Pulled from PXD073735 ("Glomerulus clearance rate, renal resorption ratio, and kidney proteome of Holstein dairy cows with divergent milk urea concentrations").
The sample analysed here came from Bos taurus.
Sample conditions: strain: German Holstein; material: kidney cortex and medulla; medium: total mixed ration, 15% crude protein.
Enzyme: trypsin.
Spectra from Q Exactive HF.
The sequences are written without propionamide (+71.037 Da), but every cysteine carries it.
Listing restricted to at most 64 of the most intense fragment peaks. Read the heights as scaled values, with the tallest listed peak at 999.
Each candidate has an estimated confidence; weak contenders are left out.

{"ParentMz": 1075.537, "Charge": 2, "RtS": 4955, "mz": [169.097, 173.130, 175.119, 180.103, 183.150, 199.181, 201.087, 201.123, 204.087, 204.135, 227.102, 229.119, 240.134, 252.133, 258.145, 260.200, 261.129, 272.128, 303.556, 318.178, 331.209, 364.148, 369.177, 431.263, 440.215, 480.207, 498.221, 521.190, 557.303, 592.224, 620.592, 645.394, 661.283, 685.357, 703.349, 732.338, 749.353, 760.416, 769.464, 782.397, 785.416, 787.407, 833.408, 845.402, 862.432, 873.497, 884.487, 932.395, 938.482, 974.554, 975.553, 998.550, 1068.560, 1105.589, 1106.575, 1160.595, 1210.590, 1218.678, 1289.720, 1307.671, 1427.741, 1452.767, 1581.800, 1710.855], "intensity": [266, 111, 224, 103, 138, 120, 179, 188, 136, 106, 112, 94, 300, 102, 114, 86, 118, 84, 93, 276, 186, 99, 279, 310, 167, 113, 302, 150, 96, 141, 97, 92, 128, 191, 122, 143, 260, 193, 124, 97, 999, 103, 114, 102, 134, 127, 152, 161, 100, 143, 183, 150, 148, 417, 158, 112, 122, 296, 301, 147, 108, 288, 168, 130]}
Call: AEPAAEEYALMTIDTIINGK
Certainty: high
PTMs: none
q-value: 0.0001
Organism: Bos taurus
Marked peaks: [(201.087, "b2"), (204.135, "y2"), (240.134, "internal PAA"), (318.178, "y3"), (364.148, "internal EYA"), (369.177, "b4"), (431.263, "y4"), (440.215, "b5"), (498.221, "internal PAAEE"), (645.394, "y6"), (661.283, "internal PAAEEY"), (760.416, "y7"), (782.397, "y14-H2O(2+)"), (873.497, "y8"), (932.395, "b9"), (974.554, "y9"), (1105.589, "y10"), (1218.678, "y11"), (1289.720, "y12"), (1452.767, "y13"), (1581.800, "y14"), (1710.855, "y15")]